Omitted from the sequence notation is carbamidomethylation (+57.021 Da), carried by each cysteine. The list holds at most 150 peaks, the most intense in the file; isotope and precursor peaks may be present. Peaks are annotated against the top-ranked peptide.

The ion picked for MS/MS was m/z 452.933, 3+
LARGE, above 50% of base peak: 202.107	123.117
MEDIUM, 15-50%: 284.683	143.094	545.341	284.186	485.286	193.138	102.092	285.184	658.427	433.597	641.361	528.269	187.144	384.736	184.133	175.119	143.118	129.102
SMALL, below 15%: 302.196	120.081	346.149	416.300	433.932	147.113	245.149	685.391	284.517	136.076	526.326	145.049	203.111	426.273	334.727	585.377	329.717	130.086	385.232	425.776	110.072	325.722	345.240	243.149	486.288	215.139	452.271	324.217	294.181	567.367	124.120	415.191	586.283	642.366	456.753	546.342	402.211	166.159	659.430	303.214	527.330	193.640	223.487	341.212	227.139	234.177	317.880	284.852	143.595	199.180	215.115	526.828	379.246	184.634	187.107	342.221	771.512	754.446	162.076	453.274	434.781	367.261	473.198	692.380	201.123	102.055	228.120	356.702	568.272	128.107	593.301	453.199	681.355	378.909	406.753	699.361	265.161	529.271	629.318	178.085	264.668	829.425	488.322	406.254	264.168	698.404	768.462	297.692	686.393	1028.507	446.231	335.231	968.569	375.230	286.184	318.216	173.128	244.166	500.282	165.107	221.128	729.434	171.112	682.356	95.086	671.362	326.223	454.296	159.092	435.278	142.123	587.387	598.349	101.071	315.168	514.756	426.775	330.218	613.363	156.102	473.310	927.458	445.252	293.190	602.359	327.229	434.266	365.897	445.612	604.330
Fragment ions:
545.341: y4
658.427: y5
129.102: y1-H2O
416.300: y3
147.113: y1
329.717: y5²⁺
130.086: y1-NH3
586.283: b7
546.342: y4 iso1
659.430: y5 iso1
303.214: y2
527.330: y4-H2O
771.512: y6
102.055: imm(E)
568.272: b7-H2O
681.355: b8-H2O
406.753: y7-NH3²⁺ iso1
699.361: b8
406.254: y7-NH3²⁺
264.168: y4-H2O²⁺
682.356: b8-H2O iso1
330.218: y5²⁺ iso1
Call: LATAGDGLIELRK
Confidence: strong
Modified residues: none
Chemical formula: C59H105N17O19
Matched intensity: 14%
Bonds covered: 6 of 12
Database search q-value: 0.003
Peptide ends: one end was not made by the enzyme

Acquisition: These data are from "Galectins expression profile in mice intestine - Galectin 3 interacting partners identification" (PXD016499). Source organism: Mus musculus. The sample: strain: C57BL/6; material: jejunum enterocytes. The peptides come from proteins digested with trypsin. MS/MS fragmentation: HCD.